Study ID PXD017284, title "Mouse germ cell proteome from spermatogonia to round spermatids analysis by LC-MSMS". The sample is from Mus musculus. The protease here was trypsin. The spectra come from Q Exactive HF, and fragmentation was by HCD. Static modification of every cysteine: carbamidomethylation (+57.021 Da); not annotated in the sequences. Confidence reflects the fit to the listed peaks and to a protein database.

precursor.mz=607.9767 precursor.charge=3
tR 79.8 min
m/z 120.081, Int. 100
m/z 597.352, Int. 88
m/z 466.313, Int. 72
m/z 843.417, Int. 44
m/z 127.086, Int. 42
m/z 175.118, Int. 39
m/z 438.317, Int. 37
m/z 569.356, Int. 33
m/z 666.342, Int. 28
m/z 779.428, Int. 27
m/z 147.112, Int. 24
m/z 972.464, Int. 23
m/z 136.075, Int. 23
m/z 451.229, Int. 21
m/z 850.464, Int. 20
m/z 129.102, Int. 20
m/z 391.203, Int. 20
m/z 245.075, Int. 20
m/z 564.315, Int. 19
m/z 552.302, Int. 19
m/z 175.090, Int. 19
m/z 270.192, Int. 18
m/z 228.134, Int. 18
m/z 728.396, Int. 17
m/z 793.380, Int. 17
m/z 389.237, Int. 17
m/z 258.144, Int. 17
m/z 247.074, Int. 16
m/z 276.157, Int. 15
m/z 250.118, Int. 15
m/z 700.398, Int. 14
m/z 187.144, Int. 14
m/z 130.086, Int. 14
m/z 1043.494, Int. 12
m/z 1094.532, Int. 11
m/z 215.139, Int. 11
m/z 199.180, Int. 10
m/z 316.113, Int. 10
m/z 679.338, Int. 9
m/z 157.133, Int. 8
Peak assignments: 147.112 [y1] | 276.157 [y2] | 389.237 [y3] | 552.302 [y4] | 666.342 [y5] | 779.428 [y6] | 850.464 [y7] | 1094.532 [y9] | 270.192 [b2] | 466.313 [b4] | 597.352 [b5] | 728.396 [b6] | 843.417 [b7] | 972.464 [b8] | 1043.494 [b9] | 129.102 [y1-H2O] | 130.086 [y1-NH3] | 258.144 [y2-H2O] | 127.086 [b2-NH3 2+] | 175.118 [b3-H2O 2+] | 438.317 [a4] | 569.356 [a5] | 700.398 [a6] | 228.134 [internal LN] | 245.075 [internal DE] | 247.074 [internal MD] | 316.113 [internal DEA] | 136.075 [imm Y]
Possible identities:
1) RLPVMMDEALNYLEK - very high, 99%
Mods: none; Chemical formula: C80H132N20O24S2; Precursor mass error: -4.5 ppm; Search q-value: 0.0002; Protein match: Dolichyl-phosphate beta-glucosyltransferase (Alg5, Q9DB25); Organism: Mus musculus; Observed mass: 1820.908 Da; Residues whose order the peaks leave open: R1-L2, P3-V4